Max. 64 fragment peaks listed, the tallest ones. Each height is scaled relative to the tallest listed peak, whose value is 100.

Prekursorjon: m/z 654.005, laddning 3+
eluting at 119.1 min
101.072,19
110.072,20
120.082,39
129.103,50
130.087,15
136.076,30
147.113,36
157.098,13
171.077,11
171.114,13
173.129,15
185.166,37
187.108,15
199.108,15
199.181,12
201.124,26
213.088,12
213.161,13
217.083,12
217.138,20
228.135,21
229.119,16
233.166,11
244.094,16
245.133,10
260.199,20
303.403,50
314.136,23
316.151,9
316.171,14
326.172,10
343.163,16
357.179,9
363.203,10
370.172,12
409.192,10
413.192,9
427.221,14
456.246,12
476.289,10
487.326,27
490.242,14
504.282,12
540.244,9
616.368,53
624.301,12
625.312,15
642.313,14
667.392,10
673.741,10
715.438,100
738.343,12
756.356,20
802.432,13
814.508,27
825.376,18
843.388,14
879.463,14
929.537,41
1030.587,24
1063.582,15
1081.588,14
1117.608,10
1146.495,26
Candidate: TPDIGGTNSSTDVVENILK
Assignment confidence: 98%
Other candidates: n/a
Elemental formula: C82H138N22O33
Calculated monoisotopic mass: 1958.9797 Da
Measured neutral mass: 1958.993 Da
Peaks accounted for:
* 147.113 = y1
* 260.199 = y2
* 487.326 = y4
* 616.368 = y5
* 715.438 = y6
* 814.508 = y7
* 929.537 = y8
* 1030.587 = y9
* 1117.608 = y10
* 199.108 = b2
* 314.136 = b3
* 427.221 = b4
* 642.313 = b7
* 756.356 = b8
* 843.388 = b9
* 1146.495 = b12
* 129.103 = y1-H2O
* 130.087 = y1-NH3
* 624.301 = b7-H2O
* 738.343 = b8-H2O
* 825.376 = b9-H2O
* 171.114 = a2
* 201.124 = DI-CO internal
* 213.088 = PD internal
* 217.083 = TD internal
* 228.135 = NI internal
* 229.119 = DI internal
* 244.094 = EN internal
* 316.151 = TDV internal
* 326.172 = PDI internal
* 343.163 = VEN internal
* 357.179 = ENI internal
* 456.246 = VENI internal

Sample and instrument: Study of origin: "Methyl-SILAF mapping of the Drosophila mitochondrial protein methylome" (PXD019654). Sample: Drosophila melanogaster. Proteins were subjected to digestion with trypsin. Peptide fragmentation: HCD.